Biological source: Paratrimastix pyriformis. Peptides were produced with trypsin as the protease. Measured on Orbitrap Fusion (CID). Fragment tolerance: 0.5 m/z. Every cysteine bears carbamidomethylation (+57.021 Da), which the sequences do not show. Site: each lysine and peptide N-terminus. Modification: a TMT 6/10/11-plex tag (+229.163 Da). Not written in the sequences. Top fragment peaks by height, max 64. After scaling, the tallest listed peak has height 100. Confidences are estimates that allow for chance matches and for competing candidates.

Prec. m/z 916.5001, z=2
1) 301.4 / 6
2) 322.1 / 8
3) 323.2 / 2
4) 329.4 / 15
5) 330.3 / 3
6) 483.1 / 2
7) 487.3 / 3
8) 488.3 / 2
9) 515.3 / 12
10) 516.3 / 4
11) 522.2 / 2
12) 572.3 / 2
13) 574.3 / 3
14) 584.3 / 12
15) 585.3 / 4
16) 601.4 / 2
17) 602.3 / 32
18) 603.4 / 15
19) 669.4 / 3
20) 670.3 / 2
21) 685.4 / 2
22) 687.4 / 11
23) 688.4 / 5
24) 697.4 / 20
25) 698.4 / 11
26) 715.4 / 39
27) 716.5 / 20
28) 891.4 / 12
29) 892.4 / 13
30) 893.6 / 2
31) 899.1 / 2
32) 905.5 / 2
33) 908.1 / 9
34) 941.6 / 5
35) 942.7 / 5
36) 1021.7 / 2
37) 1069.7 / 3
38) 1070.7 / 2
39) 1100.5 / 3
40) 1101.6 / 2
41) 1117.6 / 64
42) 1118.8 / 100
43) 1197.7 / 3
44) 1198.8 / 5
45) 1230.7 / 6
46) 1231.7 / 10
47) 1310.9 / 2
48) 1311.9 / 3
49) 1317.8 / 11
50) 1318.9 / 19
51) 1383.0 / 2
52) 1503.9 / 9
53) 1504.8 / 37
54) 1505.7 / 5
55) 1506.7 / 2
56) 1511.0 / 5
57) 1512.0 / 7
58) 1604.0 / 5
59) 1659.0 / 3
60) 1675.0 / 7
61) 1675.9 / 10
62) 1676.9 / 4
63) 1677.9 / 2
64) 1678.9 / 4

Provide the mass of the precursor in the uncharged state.
Neutral mass: 1830.986 Da; formula: (m/z − 1.00728) × 2.

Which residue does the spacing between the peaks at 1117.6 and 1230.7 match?
The spacing comes out at 113.1. That corresponds to leucine or isoleucine (L/I), residue mass 113.1.

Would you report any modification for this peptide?
Nope.

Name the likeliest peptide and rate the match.
VWSIPEGAQIAEFR, firm, 99%

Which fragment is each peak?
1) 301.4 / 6 a1
2) 322.1 / 8 y2
3) 323.2 / 2 ?
4) 329.4 / 15 b1
5) 330.3 / 3 ?
6) 483.1 / 2 ?
7) 487.3 / 3 a2
8) 488.3 / 2 ?
9) 515.3 / 12 b2
10) 516.3 / 4 b2 13C
11) 522.2 / 2 y4
12) 572.3 / 2 ?
13) 574.3 / 3 a3
14) 584.3 / 12 b3-H2O
15) 585.3 / 4 ?
16) 601.4 / 2 ?
17) 602.3 / 32 b3
18) 603.4 / 15 b3 13C
19) 669.4 / 3 ?
20) 670.3 / 2 ?
21) 685.4 / 2 ?
22) 687.4 / 11 a4
23) 688.4 / 5 ?
24) 697.4 / 20 b4-H2O
25) 698.4 / 11 b4-H2O 13C
26) 715.4 / 39 b4
27) 716.5 / 20 b4 13C
28) 891.4 / 12 y8
29) 892.4 / 13 ?
30) 893.6 / 2 ?
31) 899.1 / 2 ?
32) 905.5 / 2 ?
33) 908.1 / 9 ?
34) 941.6 / 5 b6
35) 942.7 / 5 ?
36) 1021.7 / 2 ?
37) 1069.7 / 3 b8
38) 1070.7 / 2 b8 13C
39) 1100.5 / 3 y10-NH3
40) 1101.6 / 2 y10-NH3 13C
41) 1117.6 / 64 y10
42) 1118.8 / 100 ?
43) 1197.7 / 3 b9
44) 1198.8 / 5 ?
45) 1230.7 / 6 y11
46) 1231.7 / 10 ?
47) 1310.9 / 2 ?
48) 1311.9 / 3 ?
49) 1317.8 / 11 y12
50) 1318.9 / 19 ?
51) 1383.0 / 2 ?
52) 1503.9 / 9 y13
53) 1504.8 / 37 ?
54) 1505.7 / 5 ?
55) 1506.7 / 2 ?
56) 1511.0 / 5 b12
57) 1512.0 / 7 ?
58) 1604.0 / 5 ?
59) 1659.0 / 3 ?
60) 1675.0 / 7 ?
61) 1675.9 / 10 ?
62) 1676.9 / 4 ?
63) 1677.9 / 2 ?
64) 1678.9 / 4 ?

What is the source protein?
Autophagy-related protein 18 (PAPYR_7472, A0ABQ8UK71), residues 249 to 262.

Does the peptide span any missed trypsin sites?
Missed sites: 0.

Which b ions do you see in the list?
b1, b2, b3, b4, b6, b8, b9 and b12.

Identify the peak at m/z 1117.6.
The peak at m/z 1117.6 is the ion y10, which here means the last 10 residues (PEGAQIAEFR), charge 1+.